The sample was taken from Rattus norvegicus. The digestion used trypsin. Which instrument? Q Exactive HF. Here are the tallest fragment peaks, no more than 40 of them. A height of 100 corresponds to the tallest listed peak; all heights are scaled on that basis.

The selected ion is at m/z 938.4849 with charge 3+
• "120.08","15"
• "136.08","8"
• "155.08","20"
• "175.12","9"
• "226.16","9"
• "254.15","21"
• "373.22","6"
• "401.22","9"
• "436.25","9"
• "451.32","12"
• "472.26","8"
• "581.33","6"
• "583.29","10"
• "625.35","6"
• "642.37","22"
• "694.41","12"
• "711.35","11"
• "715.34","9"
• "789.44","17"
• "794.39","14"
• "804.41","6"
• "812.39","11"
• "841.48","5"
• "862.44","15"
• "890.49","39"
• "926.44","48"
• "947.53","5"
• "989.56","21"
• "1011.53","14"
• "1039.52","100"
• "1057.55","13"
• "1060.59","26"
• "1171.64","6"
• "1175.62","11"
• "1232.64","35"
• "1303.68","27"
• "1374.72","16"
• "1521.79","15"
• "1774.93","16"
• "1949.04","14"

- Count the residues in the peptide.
  The peptide is 23 residues long.

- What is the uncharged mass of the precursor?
  Result 2812.433 Da; calc: (m/z − 1.00728) × 3.

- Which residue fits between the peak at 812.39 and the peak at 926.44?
  A gap of 114.05 fits asparagine (N), residue mass 114.04.

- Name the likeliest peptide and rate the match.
  [TMTpro]-MM[Oxidation]QTNIPGVFAAGDAVTFPLAWR (0.95)

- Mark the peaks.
  imm. F (120.08), internal PG (155.08), y1+ (175.12), internal PGV (254.15), internal PGVF (401.22), b1+ (436.25), internal PGVFA (472.26), b2+ (583.29), y5-NH3+ (625.35), y5+ (642.37), b3+ (711.35), y6+ (789.44), b4-H2O+ (794.39), b4+ (812.39), b5-CH4SO+ (862.44), y7+ (890.49), b5+ (926.44), y8+ (989.56), a6+ (1011.53), b6+ (1039.52), y9+ (1060.59), y10+ (1175.62), y11+ (1232.64), y12+ (1303.68), y13+ (1374.72), y14+ (1521.79), y17+ (1774.93)